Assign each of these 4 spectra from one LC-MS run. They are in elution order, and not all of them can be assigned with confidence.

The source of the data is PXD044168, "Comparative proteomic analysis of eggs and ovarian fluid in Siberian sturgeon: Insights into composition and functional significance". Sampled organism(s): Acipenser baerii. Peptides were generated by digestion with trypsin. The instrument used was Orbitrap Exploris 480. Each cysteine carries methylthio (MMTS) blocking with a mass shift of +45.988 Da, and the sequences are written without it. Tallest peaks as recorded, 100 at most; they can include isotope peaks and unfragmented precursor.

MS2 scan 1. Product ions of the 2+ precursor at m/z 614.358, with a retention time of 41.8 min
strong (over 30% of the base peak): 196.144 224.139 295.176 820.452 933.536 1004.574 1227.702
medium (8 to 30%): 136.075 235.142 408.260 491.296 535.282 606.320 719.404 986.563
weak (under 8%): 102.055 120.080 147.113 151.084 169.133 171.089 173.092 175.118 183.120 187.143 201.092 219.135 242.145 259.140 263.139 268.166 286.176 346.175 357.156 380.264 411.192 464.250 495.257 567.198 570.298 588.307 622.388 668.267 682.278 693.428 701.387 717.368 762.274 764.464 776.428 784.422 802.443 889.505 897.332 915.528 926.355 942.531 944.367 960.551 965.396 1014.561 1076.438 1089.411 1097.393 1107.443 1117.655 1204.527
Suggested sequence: no confident match

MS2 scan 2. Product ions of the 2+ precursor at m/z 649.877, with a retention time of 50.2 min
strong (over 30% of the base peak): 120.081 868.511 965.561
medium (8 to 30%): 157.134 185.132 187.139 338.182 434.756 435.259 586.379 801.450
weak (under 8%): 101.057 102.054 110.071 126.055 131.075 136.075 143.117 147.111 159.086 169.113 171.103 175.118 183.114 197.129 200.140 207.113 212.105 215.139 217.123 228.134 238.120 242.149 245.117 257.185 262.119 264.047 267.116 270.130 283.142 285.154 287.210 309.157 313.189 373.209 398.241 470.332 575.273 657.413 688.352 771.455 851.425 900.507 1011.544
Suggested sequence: LGVQVLISDPEK isolated at M+1
Conf.: favoured
Assigned peaks:
102.054 E immonium
143.117 a2
147.111 y1
373.209 y3
398.241 b4
575.273 y5
688.352 y6
900.507 y8
1011.544 y9-NH3

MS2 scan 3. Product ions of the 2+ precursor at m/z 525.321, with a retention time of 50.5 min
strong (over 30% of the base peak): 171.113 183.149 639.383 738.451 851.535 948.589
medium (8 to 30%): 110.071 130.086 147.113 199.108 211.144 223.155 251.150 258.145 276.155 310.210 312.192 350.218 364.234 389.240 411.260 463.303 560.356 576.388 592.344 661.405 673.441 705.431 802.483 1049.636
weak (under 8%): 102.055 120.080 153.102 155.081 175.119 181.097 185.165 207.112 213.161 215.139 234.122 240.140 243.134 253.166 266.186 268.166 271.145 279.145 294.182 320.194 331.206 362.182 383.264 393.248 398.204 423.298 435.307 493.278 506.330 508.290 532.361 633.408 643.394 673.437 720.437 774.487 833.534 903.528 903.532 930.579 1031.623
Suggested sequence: TPLVLHIEK
Conf.: secure
Assigned peaks:
102.055 E immonium
110.071 H immonium
130.086 y1-NH3
147.113 y1
171.113 a2
181.097 b2-H2O
183.149 internal PL-CO
185.165 internal LV-CO
199.108 b2
211.144 internal PL
213.161 internal LV
215.139 internal IE-CO
223.155 internal LH-CO
243.134 internal IE
251.150 internal LH
258.145 y2-H2O
276.155 y2
294.182 b3-H2O
310.210 internal PLV
312.192 b3
320.194 y5(2+)
331.206 b6(2+)
350.218 internal VLH
364.234 internal LHI
383.264 a4
389.240 y3
393.248 b4-H2O
411.260 b4
423.298 internal PLVL
463.303 internal LVLH
493.278 internal LHIE
506.330 b5-H2O
508.290 y4-H2O
560.356 internal PLVLH
633.408 a6
639.383 y5
643.394 b6-H2O
661.405 b6
673.441 internal PLVLHI
720.437 y6-H2O
738.451 y6
774.487 b7
851.535 y7
903.532 b8
930.579 y8-H2O
948.589 y8
1049.636 p

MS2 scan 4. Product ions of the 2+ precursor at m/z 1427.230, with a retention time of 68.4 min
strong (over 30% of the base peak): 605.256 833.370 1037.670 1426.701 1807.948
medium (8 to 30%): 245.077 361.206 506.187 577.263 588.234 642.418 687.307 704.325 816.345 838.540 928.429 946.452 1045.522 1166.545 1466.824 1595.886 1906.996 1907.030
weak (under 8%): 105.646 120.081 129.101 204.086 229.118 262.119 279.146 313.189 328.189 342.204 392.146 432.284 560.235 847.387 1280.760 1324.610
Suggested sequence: DEFNVVEIVPDEGEGADAKPVPLATLK isolated at M+1
Conf.: secure
Assigned peaks:
120.081 F immonium
129.101 y1-H2O
229.118 internal VE
245.077 b2
262.119 internal FN
313.189 internal NVV
328.189 internal VVE
342.204 internal VEI
392.146 b3
432.284 y4
506.187 b4
577.263 a5
588.234 b5-NH3
605.256 b5
642.418 y6
687.307 b6-NH3
704.325 b6
816.345 b7-NH3
833.370 b7
838.540 y8
946.452 b8
1037.670 y10
1045.522 b9
1280.760 y13
1466.824 y15
1807.948 y18
1906.996 y19